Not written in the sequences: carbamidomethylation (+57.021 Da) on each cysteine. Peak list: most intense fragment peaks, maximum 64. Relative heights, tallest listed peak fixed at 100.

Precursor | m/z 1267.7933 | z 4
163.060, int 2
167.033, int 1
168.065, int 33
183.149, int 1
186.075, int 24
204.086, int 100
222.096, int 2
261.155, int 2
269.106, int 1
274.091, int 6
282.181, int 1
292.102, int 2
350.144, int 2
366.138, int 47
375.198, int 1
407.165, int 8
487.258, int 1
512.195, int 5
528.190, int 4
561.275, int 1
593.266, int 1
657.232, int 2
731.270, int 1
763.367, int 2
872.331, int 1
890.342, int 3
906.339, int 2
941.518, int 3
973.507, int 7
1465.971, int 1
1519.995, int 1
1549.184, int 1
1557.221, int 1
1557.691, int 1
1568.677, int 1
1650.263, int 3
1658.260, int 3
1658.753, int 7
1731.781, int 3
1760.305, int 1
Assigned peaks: none
Peptide: unknown

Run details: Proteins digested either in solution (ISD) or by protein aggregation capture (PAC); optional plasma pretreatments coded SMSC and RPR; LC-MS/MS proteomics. Digested with trypsin. The technique used to fragment the peptides was HCD.